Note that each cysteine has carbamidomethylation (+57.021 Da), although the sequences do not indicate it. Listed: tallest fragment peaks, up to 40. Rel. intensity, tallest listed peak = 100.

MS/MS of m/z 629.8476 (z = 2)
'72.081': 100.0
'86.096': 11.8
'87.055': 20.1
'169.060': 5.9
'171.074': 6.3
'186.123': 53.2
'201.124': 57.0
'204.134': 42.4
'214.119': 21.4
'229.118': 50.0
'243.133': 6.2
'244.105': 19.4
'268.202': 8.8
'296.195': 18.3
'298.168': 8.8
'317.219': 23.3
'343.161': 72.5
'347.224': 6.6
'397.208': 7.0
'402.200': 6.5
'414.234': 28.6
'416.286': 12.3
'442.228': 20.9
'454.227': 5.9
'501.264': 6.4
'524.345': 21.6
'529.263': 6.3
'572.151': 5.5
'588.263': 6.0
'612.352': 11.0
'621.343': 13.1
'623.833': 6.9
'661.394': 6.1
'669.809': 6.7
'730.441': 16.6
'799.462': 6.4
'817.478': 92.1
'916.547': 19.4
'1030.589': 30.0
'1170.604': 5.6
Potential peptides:
1) VENVSTVNVLGK [firm, 99%]
Mods: none; Formula: C54H95N15O19; Mass error: -9.7 ppm; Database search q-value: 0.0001; From protein: 50S ribosomal protein L23 (rplW, A0ABR6VD23); Order taken from the database: V1-E2, T6-N8, G11-K12
Matched peaks: 72.081 -> immonium V, 86.096 -> immonium L/I, 87.055 -> immonium N, 186.123 -> y2-18, 201.124 -> a2, 204.134 -> y2, 214.119 -> int NV, 229.118 -> b2, 317.219 -> y3, 343.161 -> b3, 402.200 -> int NVST, 414.234 -> a4, 416.286 -> y4, 442.228 -> b4, 501.264 -> a5, 529.263 -> b5, 621.343 -> p-17^2, 730.441 -> y7, 799.462 -> y8-18, 817.478 -> y8, 916.547 -> y9, 1030.589 -> y10

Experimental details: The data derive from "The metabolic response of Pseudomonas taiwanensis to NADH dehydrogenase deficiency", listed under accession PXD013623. The biological source of the sample is Pseudomonas taiwanensis. Peptides were produced with trypsin as the protease. For these measurements the instrument was 6550 iFunnel Q-TOF LC/MS.